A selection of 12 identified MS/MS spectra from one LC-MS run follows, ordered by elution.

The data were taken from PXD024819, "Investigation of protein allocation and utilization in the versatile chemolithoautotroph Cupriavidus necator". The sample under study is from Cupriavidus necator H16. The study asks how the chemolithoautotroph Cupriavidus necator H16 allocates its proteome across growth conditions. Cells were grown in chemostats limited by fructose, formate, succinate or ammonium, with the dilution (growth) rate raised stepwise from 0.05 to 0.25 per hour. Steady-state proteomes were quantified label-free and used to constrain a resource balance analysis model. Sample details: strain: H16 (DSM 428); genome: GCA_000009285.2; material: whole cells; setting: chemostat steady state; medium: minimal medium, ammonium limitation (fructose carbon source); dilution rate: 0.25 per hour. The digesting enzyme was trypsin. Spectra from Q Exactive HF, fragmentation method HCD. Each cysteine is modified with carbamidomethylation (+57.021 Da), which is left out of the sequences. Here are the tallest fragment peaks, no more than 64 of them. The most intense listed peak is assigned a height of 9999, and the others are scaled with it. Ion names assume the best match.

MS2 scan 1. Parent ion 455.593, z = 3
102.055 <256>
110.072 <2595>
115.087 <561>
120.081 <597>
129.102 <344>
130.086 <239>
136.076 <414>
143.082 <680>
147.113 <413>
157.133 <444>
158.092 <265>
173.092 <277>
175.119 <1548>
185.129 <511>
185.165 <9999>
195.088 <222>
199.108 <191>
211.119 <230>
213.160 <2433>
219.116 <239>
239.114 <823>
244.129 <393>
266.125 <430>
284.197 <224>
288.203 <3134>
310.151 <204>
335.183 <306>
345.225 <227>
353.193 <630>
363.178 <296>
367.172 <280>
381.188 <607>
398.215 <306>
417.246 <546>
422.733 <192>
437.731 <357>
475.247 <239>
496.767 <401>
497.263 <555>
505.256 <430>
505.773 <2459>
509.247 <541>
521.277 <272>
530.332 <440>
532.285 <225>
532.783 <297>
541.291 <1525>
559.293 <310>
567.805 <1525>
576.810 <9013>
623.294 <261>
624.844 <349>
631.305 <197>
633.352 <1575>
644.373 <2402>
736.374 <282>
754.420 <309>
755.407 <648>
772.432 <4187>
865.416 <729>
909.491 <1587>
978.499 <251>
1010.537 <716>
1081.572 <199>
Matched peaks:
y_1 +R 175.119
y_2 +L 288.203
y_3 +E 417.246
y_4 +L 530.332
y_5 +N 644.373
y_6 +Q 772.432
y_7 +H 909.491
y_8 +T 1010.537
y_8^2 505.773
y_9 +A 1081.572
y_9^2 541.291
y_10^2 +A 576.810
y_11^2 +I 633.352
b_2 +VI 213.160
b_3 +A 284.197
y_1-NH3 158.092
y_6-H2O 754.420
y_6-NH3 755.407
y_8-H2O^2 496.767
y_8-NH3^2 497.263
y_9-H2O^2 532.285
y_9-NH3^2 532.783
y_10-H2O^2 567.805
y_11-NH3^2 624.844
a_2 185.165
internal-AA-CO 115.087
internal-AA 143.082
internal-IA-CO 157.133
internal-AT 173.092
internal-IA 185.129
internal-TH-CO 211.119
internal-TH 239.114
internal-AAT 244.129
internal-HQ 266.125
internal-ATH 310.151
internal-THQ 367.172
internal-AATH 381.188
E immonium 102.055
H immonium 110.072
Candidate: VIAATHQNLELR, 99%
Mods: none; Theoretical neutral mass: 1363.7572 Da; Share of listed intensity explained: 87%; Precursor neutral mass: 1363.757 Da

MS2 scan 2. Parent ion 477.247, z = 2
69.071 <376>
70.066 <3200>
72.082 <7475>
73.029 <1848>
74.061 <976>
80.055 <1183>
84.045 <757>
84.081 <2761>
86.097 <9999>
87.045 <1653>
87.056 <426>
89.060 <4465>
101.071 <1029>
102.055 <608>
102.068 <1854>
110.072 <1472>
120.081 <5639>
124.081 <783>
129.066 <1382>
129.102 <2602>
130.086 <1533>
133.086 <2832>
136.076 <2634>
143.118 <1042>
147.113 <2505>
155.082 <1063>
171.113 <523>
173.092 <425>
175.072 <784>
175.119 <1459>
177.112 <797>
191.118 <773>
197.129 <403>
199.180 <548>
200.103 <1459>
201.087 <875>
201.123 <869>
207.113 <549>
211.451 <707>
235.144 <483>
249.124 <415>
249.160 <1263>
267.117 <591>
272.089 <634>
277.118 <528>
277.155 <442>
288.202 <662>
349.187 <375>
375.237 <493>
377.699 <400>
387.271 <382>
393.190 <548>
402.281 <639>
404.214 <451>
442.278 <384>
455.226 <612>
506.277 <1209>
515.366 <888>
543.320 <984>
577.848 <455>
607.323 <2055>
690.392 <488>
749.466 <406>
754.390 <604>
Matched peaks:
y_1 +R 175.119
y_3 +M[Oxidation]A 393.190
y_4 +L 506.277
y_5 +T 607.323
y_6 +F 754.390
y_6^2 377.699
b_2 +AG 129.066
b_3 +A 200.103
y_4-CH4SO 442.278
y_6-CH4SO 690.392
y_7-H2O^2 404.214
a_2 101.071
T immonium 74.061
L/I immonium 86.097
F immonium 120.081
Candidate: AGAFTLM[Oxidation]AR, 99%
Mods: oxidation on M7; Theoretical neutral mass: 952.4800 Da; Share of listed intensity explained: 32%; Precursor neutral mass: 952.479 Da

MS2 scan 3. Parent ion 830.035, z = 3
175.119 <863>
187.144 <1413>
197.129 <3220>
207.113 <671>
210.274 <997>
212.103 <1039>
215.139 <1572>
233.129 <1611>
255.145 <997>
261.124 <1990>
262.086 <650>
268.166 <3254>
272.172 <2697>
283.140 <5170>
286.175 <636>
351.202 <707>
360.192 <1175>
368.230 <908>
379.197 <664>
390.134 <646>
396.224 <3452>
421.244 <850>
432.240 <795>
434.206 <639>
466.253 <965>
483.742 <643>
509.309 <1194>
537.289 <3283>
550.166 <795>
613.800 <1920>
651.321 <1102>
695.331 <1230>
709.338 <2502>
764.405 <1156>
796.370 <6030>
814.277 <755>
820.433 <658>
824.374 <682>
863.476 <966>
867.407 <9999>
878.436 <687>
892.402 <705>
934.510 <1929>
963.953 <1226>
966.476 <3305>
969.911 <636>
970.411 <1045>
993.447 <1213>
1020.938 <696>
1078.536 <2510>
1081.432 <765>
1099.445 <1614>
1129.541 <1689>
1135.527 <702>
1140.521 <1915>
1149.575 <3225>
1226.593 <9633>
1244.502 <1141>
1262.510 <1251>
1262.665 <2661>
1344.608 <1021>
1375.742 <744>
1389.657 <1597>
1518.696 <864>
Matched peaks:
y_1 +R 175.119
y_2 +P 272.172
y_4 +GH 466.253
y_5 +A 537.289
y_7 +GD 709.338
y_8 +S 796.370
y_9 +A 867.407
y_9^2 434.206
y_10 +V 966.476
y_10^2 483.742
y_11 +Y 1129.541
y_12 +P 1226.593
y_12^2 613.800
y_13 +Y 1389.657
y_13^2 695.331
y_14 +E 1518.696
y_15^2 +E 824.374
y_17^2 +CM 969.911
b_2 +LT 215.139
b_3 +A 286.175
b_8 970.411
b_9 +E 1099.445
b_10 +Y 1262.510
y_2-NH3 255.145
b_2-H2O 197.129
b_3-H2O 268.166
b_9-H2O 1081.432
b_10-H2O 1244.502
a_2 187.144
internal-YP-CO 233.129
internal-YP 261.124
internal-TC 262.086
internal-PYV 360.192
internal-MEE 390.134
internal-CMEE 550.166
Candidate: LTAYTCMEEYPYVASGDAGHPR, 99%
Mods: only the fixed ones; Theoretical neutral mass: 2487.0835 Da; Share of listed intensity explained: 64%; Precursor neutral mass: 2487.083 Da

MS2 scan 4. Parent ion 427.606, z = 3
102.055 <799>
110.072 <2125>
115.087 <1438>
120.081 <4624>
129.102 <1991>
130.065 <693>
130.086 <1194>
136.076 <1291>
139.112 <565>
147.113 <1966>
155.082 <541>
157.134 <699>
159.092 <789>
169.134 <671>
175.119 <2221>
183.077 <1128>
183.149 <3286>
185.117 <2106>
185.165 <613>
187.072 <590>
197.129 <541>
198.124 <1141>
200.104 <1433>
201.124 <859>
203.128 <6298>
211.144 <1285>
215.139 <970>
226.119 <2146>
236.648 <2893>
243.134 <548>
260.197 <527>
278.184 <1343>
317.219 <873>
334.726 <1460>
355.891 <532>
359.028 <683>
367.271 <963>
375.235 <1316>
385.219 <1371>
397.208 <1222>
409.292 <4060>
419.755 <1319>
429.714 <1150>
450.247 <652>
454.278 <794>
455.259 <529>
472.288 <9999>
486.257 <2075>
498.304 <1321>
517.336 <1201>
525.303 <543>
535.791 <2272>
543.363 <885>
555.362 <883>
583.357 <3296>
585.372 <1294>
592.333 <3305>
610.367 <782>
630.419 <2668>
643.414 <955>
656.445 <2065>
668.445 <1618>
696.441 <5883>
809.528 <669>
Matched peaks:
y_1 +R 175.119
y_3 +TV 375.235
y_4 +P 472.288
y_4^2 236.648
y_5 +L 585.372
b_5 583.357
b_6 +I 696.441
b_7 +L 809.528
y_4-H2O 454.278
y_4-NH3 455.259
a_2 157.134
a_5 555.362
a_6 668.445
E immonium 102.055
Candidate: ALREIILPTVR, 99%
Mods: none; Theoretical neutral mass: 1279.7976 Da; Share of listed intensity explained: 30%; Precursor neutral mass: 1279.796 Da

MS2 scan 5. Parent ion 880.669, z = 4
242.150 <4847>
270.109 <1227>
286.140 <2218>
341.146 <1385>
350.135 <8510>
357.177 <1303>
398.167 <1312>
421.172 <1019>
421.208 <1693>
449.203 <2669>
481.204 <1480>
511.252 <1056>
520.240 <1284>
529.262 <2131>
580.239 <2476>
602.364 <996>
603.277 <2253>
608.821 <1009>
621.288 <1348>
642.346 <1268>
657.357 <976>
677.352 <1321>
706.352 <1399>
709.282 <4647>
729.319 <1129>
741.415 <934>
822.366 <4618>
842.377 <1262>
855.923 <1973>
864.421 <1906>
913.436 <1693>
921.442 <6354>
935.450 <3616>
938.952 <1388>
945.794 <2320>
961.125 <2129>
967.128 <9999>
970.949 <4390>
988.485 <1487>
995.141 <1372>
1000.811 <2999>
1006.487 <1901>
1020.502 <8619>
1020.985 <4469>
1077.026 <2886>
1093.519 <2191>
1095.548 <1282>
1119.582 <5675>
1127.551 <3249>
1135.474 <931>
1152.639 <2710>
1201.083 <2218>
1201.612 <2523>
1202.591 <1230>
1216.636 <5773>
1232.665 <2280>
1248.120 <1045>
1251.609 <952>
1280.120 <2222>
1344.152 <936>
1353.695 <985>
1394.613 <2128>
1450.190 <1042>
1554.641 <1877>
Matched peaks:
y_6 602.364
y_11 1119.582
y_12 +P 1216.636
y_12^2 608.821
y_13 +H 1353.695
y_13^2 677.352
y_16^2 +YGH 855.923
y_17^2 +D 913.436
y_18^2 +D 970.949
y_20^2 +LV 1077.026
y_21^2 +T 1127.551
y_22^2 +F 1201.083
y_23^2 +T 1251.609
y_24^2 +G 1280.120
y_26^2 +GA 1344.152
y_28^2 +PD 1450.190
y_28^3 967.128
y_29^3 +T 1000.811
b_3 +YGE 350.135
b_4 +V 449.203
b_5 +A 520.240
b_6 +T 621.288
y_12-CH4SO 1152.639
y_18-CH4SO^2 938.952
y_21-CH4SO^2 1095.548
y_24-CH4SO^2 1248.120
b_6-H2O 603.277
a_4 421.208
internal-PDG 270.109
internal-GEV 286.140
internal-PDGA 341.146
internal-GEVA 357.177
internal-PDGAG 398.167
Candidate: YGEVATPDGAGTFTLVDDYGHHPVEM[Oxidation]AATLAAAR, 99%
Mods: oxidation on M26; Theoretical neutral mass: 3518.6412 Da; Share of listed intensity explained: 52%; Precursor neutral mass: 3518.647 Da
Likely also present: LSADAAIVVGGTPAEFSR, charge 2, m/z 880.96; its peaks: b_6 529.262, b_7 642.346, y_6 706.352, b_8 741.415, y_8 864.421, y_9 921.442, y_12 1232.665

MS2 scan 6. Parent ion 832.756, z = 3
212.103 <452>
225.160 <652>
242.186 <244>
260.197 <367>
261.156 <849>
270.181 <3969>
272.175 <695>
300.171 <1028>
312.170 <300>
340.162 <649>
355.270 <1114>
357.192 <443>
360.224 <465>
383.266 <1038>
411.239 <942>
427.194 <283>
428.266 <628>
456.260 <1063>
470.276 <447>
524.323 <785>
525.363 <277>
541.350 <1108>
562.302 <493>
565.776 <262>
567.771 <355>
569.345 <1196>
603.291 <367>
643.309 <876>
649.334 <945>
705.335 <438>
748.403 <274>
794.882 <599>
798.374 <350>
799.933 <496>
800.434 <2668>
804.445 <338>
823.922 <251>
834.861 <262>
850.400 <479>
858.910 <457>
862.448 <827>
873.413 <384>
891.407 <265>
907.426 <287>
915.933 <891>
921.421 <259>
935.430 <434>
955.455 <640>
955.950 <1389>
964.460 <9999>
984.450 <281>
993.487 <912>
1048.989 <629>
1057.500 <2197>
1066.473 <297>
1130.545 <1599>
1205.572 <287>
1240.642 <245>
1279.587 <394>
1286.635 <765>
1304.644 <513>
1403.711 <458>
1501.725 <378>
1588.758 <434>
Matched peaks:
y_2 +LK 260.197
y_6 562.302
y_7 +S 649.334
y_8 +V 748.403
y_9 +N 862.448
y_10 +M 993.487
y_11 +H 1130.545
y_11^2 565.776
y_13 +GV 1286.635
y_15 +SQ 1501.725
y_16 +S 1588.758
y_16^2 794.882
y_17^2 +Q 858.910
y_18^2 +N 915.933
y_19^2 +P 964.460
y_20^2 +W 1057.500
b_3 +LGV 270.181
b_4 +L 383.266
b_5 +W 569.345
y_17-NH3^2 850.400
y_18-NH3^2 907.426
y_19-H2O^2 955.455
y_19-NH3^2 955.950
y_20-NH3^2 1048.989
a_3 242.186
a_4 355.270
a_5 541.350
internal-PN 212.103
internal-LW-CO 272.175
internal-LW 300.171
internal-PNQ 340.162
internal-PNQS 427.194
internal-GVLW 456.260
Candidate: LGVLWPNQSSQGVHMNVSGGGMLK, 99%
Mods: none; Theoretical neutral mass: 2495.2413 Da; Share of listed intensity explained: 70%; Precursor neutral mass: 2495.246 Da

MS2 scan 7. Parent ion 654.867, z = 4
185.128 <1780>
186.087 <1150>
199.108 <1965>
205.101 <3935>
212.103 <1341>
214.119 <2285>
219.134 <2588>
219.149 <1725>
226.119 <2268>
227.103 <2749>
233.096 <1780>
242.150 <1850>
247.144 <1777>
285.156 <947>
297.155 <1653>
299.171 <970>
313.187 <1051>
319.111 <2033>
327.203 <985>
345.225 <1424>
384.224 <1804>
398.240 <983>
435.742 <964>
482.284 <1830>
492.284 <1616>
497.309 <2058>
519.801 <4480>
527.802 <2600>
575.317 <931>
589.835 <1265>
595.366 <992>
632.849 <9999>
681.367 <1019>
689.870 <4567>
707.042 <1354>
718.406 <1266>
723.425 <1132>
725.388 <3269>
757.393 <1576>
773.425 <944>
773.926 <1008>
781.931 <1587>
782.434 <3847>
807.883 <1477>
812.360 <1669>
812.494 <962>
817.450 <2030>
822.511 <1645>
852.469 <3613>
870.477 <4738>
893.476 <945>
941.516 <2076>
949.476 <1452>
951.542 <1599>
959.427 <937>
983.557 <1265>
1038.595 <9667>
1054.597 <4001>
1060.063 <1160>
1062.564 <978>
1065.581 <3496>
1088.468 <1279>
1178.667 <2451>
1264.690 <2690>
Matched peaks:
y_7 812.494
y_9 +PE 1038.595
y_9^2 519.801
y_11 +PE 1264.690
y_11^2 632.849
y_12^2 +N 689.870
y_13^2 +A 725.388
y_14^2 +L 781.931
y_15^2 +A 817.450
b_2 +TM 233.096
b_7 757.393
b_8 +I 870.477
b_8^2 435.742
b_9 +L 983.557
b_9^2 492.284
b_10 +A 1054.597
b_10^2 527.802
y_7-NH3^2 398.240
y_10-H2O^2 575.317
y_14-NH3^2 773.425
b_8-H2O 852.469
a_2 205.101
internal-LA 185.128
internal-AN 186.087
internal-PE-CO 199.108
internal-NP 212.103
internal-PE 227.103
internal-LAN 299.171
y_14-NH3^2 iso1 773.926
Candidate: TMADKPIILALANPEPEIRPEVAK, 90%
Mods: none; Theoretical neutral mass: 2615.4357 Da; Share of listed intensity explained: 58%; Precursor neutral mass: 2615.439 Da

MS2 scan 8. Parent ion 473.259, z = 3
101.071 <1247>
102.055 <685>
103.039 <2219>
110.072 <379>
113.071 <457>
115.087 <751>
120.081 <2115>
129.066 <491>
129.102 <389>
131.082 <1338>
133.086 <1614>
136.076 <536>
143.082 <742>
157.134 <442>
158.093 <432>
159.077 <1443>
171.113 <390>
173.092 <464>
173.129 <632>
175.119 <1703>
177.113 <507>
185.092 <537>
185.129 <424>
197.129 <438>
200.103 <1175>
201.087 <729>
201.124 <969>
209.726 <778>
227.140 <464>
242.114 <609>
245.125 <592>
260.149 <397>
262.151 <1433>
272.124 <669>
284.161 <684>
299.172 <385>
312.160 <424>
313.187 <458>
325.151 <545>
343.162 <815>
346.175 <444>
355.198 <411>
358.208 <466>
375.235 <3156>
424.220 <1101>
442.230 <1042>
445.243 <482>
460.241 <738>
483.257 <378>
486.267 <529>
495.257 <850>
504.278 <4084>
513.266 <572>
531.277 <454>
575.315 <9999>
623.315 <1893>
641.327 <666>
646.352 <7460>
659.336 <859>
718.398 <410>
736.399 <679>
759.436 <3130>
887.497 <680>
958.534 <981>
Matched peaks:
y_1 +R 175.119
y_2 +S 262.151
y_3 +L 375.235
y_4 +E 504.278
y_5 +A 575.315
y_6 +A 646.352
y_7 +L 759.436
y_8 +Q 887.497
y_9 +A 958.534
b_2 +AS 159.077
b_5 +TTV 460.241
b_6 +A 531.277
b_7 +Q 659.336
y_1-NH3 158.093
y_2-NH3 245.125
y_3-NH3 358.208
y_4-H2O 486.267
b_3-H2O 242.114
b_4-H2O 343.162
b_5-H2O 442.230
b_6-H2O 513.266
b_7-H2O 641.327
a_2 131.082
internal-AA-CO 115.087
internal-AA 143.082
internal-LA-CO 157.134
internal-VA 171.113
internal-AE-CO 173.092
internal-TV-CO 173.129
internal-LA 185.129
internal-AQ 200.103
internal-AE 201.087
internal-TV 201.124
internal-AAE 272.124
internal-VAQ 299.172
internal-AQL 313.187
Q immonium 101.071
E immonium 102.055
Candidate: ASTTVAQLAAELSR, 99%
Mods: none; Theoretical neutral mass: 1416.7573 Da; Share of listed intensity explained: 73%; Precursor neutral mass: 1416.755 Da

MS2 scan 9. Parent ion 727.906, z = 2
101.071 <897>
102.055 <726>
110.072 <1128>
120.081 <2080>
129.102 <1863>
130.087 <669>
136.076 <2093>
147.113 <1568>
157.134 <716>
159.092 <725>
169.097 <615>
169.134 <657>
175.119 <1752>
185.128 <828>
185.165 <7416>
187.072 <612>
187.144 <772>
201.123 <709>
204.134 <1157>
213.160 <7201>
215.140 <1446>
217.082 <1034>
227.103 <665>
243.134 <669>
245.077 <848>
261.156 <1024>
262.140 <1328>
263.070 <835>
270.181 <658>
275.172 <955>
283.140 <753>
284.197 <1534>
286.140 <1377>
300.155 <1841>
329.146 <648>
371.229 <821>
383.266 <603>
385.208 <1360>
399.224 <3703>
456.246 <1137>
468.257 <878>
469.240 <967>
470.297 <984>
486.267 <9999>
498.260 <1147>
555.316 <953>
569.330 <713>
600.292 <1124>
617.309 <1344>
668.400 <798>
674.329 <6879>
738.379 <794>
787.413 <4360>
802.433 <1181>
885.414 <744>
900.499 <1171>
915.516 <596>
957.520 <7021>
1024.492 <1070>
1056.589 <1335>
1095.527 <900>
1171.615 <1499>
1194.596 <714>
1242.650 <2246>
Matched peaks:
y_1 +K 147.113
y_2 +G 204.134
y_3 +A 275.172
y_5 +PN 486.267
y_6 +M 617.309
y_7 +G 674.329
y_8 +L 787.413
y_9 +L 900.499
y_10 +G 957.520
y_11 +V 1056.589
y_12 +D 1171.615
y_13 +A 1242.650
b_2 +VL 213.160
b_3 +A 284.197
b_4 +D 399.224
b_6 +VG 555.316
b_7 +L 668.400
y_1-H2O 129.102
y_1-NH3 130.087
y_5-NH3 469.240
a_2 185.165
a_4 371.229
internal-LA-CO 157.134
internal-LA 185.128
internal-AD 187.072
internal-VGL 270.181
internal-PNA 283.140
internal-ADV 286.140
internal-LAD 300.155
internal-VGLL 383.266
internal-DVGL 385.208
Candidate: VLADVGLLGMPNAGK, 99%
Mods: none; Theoretical neutral mass: 1453.7963 Da; Share of listed intensity explained: 69%; Precursor neutral mass: 1453.797 Da

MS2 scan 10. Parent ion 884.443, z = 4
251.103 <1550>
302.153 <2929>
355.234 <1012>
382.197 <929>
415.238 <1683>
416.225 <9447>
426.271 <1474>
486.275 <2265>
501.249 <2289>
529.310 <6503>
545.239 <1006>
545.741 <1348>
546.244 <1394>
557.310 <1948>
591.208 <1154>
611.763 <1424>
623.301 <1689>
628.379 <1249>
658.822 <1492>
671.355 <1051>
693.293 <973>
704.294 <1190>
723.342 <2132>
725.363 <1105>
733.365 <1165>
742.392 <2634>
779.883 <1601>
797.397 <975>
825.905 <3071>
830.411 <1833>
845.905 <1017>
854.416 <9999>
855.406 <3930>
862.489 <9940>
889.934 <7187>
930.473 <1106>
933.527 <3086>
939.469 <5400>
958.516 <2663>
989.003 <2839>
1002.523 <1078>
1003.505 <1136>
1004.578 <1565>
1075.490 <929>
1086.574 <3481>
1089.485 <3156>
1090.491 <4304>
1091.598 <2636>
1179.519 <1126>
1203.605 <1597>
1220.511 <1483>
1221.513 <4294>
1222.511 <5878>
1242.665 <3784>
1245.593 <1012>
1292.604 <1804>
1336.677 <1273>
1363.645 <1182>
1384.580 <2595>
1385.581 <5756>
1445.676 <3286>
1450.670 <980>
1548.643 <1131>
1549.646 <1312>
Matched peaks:
y_4 416.225
y_5 +L 529.310
y_6 +V 628.379
y_8 +PH 862.489
y_9 +A 933.527
y_11 +SA 1091.598
y_13 +NM 1336.677
y_14^2 +E 733.365
y_15^2 +Q 797.397
y_16^2 +G 825.905
y_17^2 +G 854.416
y_18^2 +A 889.934
y_19^2 +V 939.469
y_20^2 +V 989.003
b_3 +AVM 302.153
b_4 +L 415.238
b_5 +A 486.275
b_6 +A 557.310
b_7 +N 671.355
b_8 +A 742.392
b_13 1245.593
b_15 +AE 1445.676
y_17-NH3^2 845.905
b_8-NH3 725.363
Candidate: AVMLAANAIM[Oxidation]AGDAEIVVAGGQENMSAAPHVLPGSR, 99%
Mods: oxidation on M10; Theoretical neutral mass: 3533.7429 Da; Share of listed intensity explained: 51%; Precursor neutral mass: 3533.743 Da

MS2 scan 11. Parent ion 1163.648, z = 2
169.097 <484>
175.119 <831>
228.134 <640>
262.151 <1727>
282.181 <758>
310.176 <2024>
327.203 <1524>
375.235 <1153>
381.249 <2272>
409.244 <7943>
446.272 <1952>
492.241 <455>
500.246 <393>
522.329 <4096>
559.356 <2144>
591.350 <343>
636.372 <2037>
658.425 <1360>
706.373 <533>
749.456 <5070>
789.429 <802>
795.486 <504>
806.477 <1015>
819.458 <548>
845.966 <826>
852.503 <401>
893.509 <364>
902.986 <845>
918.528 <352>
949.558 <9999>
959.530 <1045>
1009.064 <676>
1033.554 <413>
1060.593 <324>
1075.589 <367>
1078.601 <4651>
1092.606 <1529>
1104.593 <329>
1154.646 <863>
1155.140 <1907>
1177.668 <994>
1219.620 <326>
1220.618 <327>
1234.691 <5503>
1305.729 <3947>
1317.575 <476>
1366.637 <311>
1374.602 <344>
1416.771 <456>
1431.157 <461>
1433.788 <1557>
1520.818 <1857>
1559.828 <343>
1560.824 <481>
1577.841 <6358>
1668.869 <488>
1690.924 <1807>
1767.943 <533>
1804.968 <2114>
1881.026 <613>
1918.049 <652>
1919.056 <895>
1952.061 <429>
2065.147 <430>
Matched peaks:
y_1 +R 175.119
y_2 +S 262.151
y_3 +L 375.235
y_4 +A 446.272
y_5 +L 559.356
y_6 +V 658.425
y_7 +H 795.486
y_8 +G 852.503
y_9 +P 949.558
y_10 +E 1078.601
y_11 +V 1177.668
y_12 +G 1234.691
y_13 +A 1305.729
y_14 +Q 1433.788
y_15 +S 1520.818
y_16 +G 1577.841
y_16^2 789.429
y_17 +L 1690.924
y_17^2 845.966
y_18 +N 1804.968
y_18^2 902.986
y_19 +L 1918.049
y_19^2 959.530
y_20^2 +V 1009.064
b_3 +[Gln->pyro-Glu]-QVV 310.176
b_4 +V 409.244
b_5 +L 522.329
b_6 +N 636.372
b_7 +L 749.456
b_8 +G 806.477
b_9 +S 893.509
b_11 +QA 1092.606
b_17 1668.869
b_18 +V 1767.943
b_19 +L 1881.026
b_20 +A 1952.061
b_21 +L 2065.147
y_10-H2O 1060.593
y_14-NH3 1416.771
y_16-H2O 1559.828
y_16-NH3 1560.824
b_11-NH3 1075.589
a_3 282.181
a_4 381.249
parent-H2O^2 1154.646
parent-NH3^2 1155.140
internal-LN 228.134
internal-VLN 327.203
y_19 iso1 1919.056
Candidate: [Gln->pyro-Glu]-QVVVLNLGSQAGVEPGHVLALSR, 99%
Mods: cyclisation to pyroglutamate on the N-terminus; Theoretical neutral mass: 2325.2805 Da; Share of listed intensity explained: 94%; Precursor neutral mass: 2325.281 Da

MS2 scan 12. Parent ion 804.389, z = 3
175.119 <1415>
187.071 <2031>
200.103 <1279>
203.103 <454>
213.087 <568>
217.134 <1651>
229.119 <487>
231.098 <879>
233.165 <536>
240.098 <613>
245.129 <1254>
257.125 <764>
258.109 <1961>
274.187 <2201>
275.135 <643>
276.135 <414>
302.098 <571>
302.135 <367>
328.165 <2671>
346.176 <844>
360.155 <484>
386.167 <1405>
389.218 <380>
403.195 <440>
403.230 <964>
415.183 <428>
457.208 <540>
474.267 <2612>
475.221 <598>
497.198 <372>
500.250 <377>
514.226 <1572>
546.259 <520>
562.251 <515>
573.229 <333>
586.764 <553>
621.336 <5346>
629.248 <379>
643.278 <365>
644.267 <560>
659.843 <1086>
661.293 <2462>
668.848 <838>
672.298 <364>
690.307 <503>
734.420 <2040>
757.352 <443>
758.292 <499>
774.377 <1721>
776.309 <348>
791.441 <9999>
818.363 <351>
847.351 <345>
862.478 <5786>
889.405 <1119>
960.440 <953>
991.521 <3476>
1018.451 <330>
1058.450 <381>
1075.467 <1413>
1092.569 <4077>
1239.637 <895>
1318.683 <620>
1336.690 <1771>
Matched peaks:
y_1 +R 175.119
y_2 +V 274.187
y_3 +E 403.230
y_4 +A 474.267
y_5 +F 621.336
y_6 +L 734.420
y_7 +G 791.441
y_8 +A 862.478
y_9 +E 991.521
y_10 +T 1092.569
y_11 +F 1239.637
y_12 +P 1336.690
y_12^2 668.848
b_2 +DA 187.071
b_3 +A 258.109
b_4 +Q 386.167
b_5 +Q 514.226
b_6 +F 661.293
b_7 +I 774.377
b_8 +D 889.405
b_9 +A 960.440
b_10 +D 1075.467
y_12-H2O 1318.683
y_12-H2O^2 659.843
b_3-H2O 240.098
b_5-NH3 497.198
b_6-H2O 643.278
b_6-NH3 644.267
b_7-NH3 757.352
b_10-NH3 1058.450
internal-AQ 200.103
internal-TE-CO 203.103
internal-DP 213.087
internal-PF-CO 217.134
internal-ID 229.119
internal-TE 231.098
internal-PF 245.129
internal-QQ 257.125
internal-QF 276.135
internal-DAD 302.098
internal-TEA 302.135
internal-PFT-H2O 328.165
internal-PFT 346.176
internal-DPF 360.155
internal-QFI 389.218
internal-IDAD 415.183
internal-PFTE 475.221
internal-PFTEA 546.259
Candidate: DAAQQFIDADPFTEAGLFAEVR, 99%
Mods: none; Theoretical neutral mass: 2410.1441 Da; Share of listed intensity explained: 91%; Precursor neutral mass: 2410.145 Da